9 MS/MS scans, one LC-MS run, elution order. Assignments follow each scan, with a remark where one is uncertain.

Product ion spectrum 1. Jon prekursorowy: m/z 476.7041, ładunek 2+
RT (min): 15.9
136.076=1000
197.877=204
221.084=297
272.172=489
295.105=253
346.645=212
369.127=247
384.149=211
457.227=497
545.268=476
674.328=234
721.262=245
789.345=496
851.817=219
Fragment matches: y2 +PR (272.17), y5 +GSE (545.27), y7 +DE (789.35), Imm-Y (136.08)
Ranked matches:
  YDEGSEPR (prob. 0.75)
  something else (prob. 0.25)

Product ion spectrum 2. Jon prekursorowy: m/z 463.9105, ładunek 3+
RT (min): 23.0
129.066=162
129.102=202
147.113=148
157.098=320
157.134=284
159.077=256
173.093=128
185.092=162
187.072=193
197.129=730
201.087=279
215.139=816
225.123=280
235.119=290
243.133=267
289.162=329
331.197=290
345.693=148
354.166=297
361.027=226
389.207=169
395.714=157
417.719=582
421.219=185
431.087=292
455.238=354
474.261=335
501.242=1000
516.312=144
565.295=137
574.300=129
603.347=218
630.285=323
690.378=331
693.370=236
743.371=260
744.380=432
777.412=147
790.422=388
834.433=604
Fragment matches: y1 +K (147.11), y3 +PS (331.20), y5 +GK (516.31), y6 +S (603.35), y7 +S (690.38), y7^2 (345.69), y8 +S (777.41), y8^2 (389.21), y9 +G (834.43), y9^2 (417.72), y10^2 +L (474.26), y12^2 +EA (574.30), b2 +EI (243.13), y1-H2O (129.10), y3-H2O^2 (157.10), y12-H2O^2 (565.30), b2-H2O (225.12), b3-H2O (354.17), a2 (215.14), internal-EA-CO (173.09), internal-PS (185.09), internal-EA (201.09)
Ranked matches:
  EIEALGSSSGKPSK (prob. 0.99)

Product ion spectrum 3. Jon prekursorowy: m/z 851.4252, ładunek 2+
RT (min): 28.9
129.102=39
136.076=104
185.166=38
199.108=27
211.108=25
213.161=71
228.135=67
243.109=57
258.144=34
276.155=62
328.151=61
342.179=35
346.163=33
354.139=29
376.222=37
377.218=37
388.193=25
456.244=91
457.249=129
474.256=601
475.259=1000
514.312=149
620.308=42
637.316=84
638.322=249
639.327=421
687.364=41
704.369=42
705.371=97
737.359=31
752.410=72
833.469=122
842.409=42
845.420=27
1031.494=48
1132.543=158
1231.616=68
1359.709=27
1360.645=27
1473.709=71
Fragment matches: y4 (514.31), y7 +ESD (845.42), y8 +W (1031.49), y9 +T (1132.54), y10 +V (1231.62), y13 +NGA (1473.71), y13^2 (737.36), b2 +VQ (228.14), b3 +N (342.18), y1-H2O (129.10), b2-NH3 (211.11), p-NH3^2 (842.41)
Ranked matches:
  VQNGAVTWESDPNRK isolated at M+1 (prob. 0.99)

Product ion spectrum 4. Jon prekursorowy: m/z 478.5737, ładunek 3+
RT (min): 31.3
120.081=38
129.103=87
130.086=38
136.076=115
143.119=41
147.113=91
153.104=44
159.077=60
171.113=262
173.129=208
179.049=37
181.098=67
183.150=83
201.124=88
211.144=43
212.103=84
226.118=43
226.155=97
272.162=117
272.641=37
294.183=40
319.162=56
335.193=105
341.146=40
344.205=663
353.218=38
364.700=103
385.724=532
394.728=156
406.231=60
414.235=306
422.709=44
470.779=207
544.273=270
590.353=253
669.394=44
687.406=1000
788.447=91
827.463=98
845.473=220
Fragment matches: y1 +K (147.11), y3 +DG (319.16), y5 +PQ (544.27), y5^2 (272.64), b2 +TV (201.12), y1-H2O (129.10), y1-NH3 (130.09), a2 (173.13), Imm-Y (136.08)
Ranked matches:
  TVYSNPNIPQDGK isolated at M+1 (prob. 0.70)
  something else (prob. 0.30)

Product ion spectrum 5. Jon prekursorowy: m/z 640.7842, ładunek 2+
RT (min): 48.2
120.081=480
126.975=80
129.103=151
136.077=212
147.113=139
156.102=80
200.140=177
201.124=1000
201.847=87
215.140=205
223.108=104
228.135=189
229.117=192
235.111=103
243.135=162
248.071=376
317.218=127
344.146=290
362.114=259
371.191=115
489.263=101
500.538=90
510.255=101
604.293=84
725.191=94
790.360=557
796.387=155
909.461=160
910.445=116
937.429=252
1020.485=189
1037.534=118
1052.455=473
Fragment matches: y1 +K (147.11), y3 +GI (317.22), y5 +GD (489.26), y6 +N[+0.9840] (604.29), y8 +GE (790.36), y9 +F (937.43), y10 +D (1052.46), b2 +DI (229.12), b3 +D (344.15), y1-H2O (129.10), a2 (201.12), Imm-F (120.08)
Ranked matches:
  DIDFGEN[+0.9840]GDGIK (prob. 0.98)

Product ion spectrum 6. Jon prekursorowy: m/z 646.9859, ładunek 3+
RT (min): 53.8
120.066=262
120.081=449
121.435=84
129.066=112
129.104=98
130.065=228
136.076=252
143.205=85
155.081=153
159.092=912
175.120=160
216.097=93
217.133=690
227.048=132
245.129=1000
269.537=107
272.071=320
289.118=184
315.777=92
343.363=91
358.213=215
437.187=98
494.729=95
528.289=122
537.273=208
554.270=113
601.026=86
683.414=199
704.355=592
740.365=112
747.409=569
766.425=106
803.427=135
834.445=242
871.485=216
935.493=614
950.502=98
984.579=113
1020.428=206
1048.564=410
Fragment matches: y1 +R (175.12), y6 (704.36), y7 +V (803.43), y8 +F (950.50), b7 (740.37), b9^2 +TM[+15.9949] (494.73), Imm-F (120.08)
Ranked matches:
  FASHTPVTM[+15.9949]FVSAEEIR isolated at M+1 (prob. 0.85)
  something else (prob. 0.15)

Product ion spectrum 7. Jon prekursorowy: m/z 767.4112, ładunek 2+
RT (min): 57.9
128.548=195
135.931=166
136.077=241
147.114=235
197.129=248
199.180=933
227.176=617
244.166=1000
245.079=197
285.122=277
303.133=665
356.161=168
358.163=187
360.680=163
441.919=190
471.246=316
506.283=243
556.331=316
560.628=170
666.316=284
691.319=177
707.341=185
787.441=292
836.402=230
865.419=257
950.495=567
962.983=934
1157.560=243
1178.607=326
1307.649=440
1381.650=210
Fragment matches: y1 +K (147.11), y2 +P (244.17), y9 (950.50), y11 +DL (1178.61), y12 +E (1307.65), b2 +LL (227.18), b4 +ED (471.25), a2 (199.18), internal-VP (197.13), internal-ED (245.08), internal-LED (358.16), Imm-Y (136.08)
Ranked matches:
  LLEDLYNSTAAVPK (prob. 0.99)

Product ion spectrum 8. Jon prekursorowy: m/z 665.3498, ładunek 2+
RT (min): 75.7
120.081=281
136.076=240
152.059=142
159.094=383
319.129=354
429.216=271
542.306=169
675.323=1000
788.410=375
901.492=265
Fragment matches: y5 (675.32), y6 +I (788.41), y7 +I (901.49), b3 +IEW (429.22), b4 +I (542.31), Imm-W (159.09)
Ranked matches:
  IEWIIPNAW[+31.9898]R (prob. 0.35)
  something else (prob. 0.65)

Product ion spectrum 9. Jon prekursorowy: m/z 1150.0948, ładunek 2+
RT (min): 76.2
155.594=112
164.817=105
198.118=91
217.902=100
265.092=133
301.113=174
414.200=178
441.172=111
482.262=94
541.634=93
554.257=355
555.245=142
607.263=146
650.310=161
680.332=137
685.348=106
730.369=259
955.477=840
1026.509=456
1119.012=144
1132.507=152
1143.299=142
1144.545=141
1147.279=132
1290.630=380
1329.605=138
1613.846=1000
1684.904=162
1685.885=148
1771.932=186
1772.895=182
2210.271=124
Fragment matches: y6 (730.37), y9 +PAG (955.48), y10 +A (1026.51), y12 +TY (1290.63), y15 +PLI (1613.85), y16 +A (1684.90), y17 +S (1771.93), b3 +GEN (301.11), b4 +I (414.20), b7 +LSA (685.35)
Ranked matches:
  GENILSAPLITYAPAGPELDEK isolated at M+1 (prob. 0.90)

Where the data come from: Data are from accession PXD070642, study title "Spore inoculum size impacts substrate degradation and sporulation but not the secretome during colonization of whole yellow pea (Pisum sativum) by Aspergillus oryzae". Organisms in this study: Lathyrus oleraceus and Aspergillus oryzae RIB40. Recorded for this sample: material: aqueous extract of colonized pea; time: 7 days; medium: whole yellow pea (solid-state fermentation). Protein digestion was performed with trypsin. Tandem mass spectra were obtained on Orbitrap Exploris 480.